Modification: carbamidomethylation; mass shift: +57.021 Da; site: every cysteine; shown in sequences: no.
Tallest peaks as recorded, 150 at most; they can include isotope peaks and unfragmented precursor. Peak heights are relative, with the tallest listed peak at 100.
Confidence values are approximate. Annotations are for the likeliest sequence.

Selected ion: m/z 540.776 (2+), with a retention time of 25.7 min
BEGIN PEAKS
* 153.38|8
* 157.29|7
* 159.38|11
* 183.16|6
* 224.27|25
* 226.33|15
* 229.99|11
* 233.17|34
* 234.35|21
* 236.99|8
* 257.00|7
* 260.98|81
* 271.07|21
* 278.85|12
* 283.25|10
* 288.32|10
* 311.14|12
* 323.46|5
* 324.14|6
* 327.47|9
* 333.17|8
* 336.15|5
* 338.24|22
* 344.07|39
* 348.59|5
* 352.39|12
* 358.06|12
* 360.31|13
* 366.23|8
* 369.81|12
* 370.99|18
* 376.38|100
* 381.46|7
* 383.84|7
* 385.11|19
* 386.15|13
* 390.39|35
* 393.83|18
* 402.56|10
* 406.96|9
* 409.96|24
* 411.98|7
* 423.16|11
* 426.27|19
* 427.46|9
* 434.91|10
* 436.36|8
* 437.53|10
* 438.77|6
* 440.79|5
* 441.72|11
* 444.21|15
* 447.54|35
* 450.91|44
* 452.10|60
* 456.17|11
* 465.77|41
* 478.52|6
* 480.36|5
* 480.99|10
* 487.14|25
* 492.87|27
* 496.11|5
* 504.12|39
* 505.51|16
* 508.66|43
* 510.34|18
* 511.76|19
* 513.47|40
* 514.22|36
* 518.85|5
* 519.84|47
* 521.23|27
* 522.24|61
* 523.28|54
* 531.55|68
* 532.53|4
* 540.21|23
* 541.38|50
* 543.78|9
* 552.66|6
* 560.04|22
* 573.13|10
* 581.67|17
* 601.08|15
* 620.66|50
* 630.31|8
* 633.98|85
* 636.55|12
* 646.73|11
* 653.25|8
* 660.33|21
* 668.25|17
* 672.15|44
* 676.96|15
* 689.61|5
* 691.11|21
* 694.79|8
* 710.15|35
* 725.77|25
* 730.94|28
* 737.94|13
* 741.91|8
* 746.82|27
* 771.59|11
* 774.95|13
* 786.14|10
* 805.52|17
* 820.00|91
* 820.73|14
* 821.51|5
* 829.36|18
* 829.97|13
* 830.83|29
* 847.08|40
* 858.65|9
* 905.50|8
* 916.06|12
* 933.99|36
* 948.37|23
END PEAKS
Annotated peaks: y3 = 333.17 | y5 = 560.04 | y6 = 691.11 | y7 = 820.00 | b2 = 260.98 | b5 = 633.98 | b7 = 847.08 | parent-H2O^2+ = 531.55
Proposed peptide: M[Oxidation]IEMLNVSK - 99%
Chemical formula: C45H81N11O15S2
Calculated mass: 1079.5355 Da
Matched intensity: 17%
Bond coverage: 6 of 8
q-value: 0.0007
From protein: Cell division ATP-binding protein FtsE (ftsE, A0A2T5IMJ0)
Protein positions: 1-9
Measured neutral mass: 1079.537 Da
Order not shown by the fragments: M1-I2, S8-K9

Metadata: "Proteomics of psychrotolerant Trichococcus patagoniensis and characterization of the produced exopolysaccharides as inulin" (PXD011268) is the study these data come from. Species: Trichococcus patagoniensis. Conditions of this sample: strain: DSM 18806T; material: cells; treatment: growth at 0 °C; extract: French press lysate, in-gel tryptic digest; fraction: gel slice d. Protease: trypsin. MS2 spectra: CID, acquired on LTQ Orbitrap. Expect fragment mass errors of up to 0.5 m/z.